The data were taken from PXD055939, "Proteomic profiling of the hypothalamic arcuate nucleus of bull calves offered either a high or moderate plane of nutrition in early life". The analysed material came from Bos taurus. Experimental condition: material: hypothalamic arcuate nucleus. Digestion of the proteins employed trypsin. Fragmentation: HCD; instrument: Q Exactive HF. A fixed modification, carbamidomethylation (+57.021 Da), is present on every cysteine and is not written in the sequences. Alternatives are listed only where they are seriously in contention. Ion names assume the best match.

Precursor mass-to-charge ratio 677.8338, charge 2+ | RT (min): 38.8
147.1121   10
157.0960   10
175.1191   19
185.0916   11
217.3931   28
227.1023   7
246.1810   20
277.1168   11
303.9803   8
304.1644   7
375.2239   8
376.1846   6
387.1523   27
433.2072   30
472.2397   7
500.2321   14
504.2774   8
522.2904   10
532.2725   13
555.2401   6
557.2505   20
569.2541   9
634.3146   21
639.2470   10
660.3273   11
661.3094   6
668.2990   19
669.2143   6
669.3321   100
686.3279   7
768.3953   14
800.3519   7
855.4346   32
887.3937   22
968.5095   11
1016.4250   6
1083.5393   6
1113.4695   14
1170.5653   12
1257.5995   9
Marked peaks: a2 = 157.0960 | y1 = 175.1191 | b2 = 185.0916 | PE internal = 227.1023 | y2 = 304.1644 | y7-NH3^2 = 376.1846 | b4 = 387.1523 | a5 = 472.2397 | b5 = 500.2321 | b6-H2O = 569.2541 | y6 = 669.3321 | b7 = 686.3279 | y7 = 768.3953 | y8 = 855.4346 | y9 = 968.5095 | y10 = 1083.5393 | y11 = 1170.5653 | y12 = 1257.5995
Putative peptide: PSSDLSVPGNPER (firm)
Modifications: none; Monoisotopic mass: 1353.6525 Da; Error: +0.4 ppm; Bonds covered: 9 of 12; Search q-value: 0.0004; Protein: Protein kinase C and casein kinase substrate in neurons 2 (PACSIN2, Q1RMR9); Protein positions: 341-353; Protein's organism: Bos taurus; Order not fixed by the main ion series: P8-P11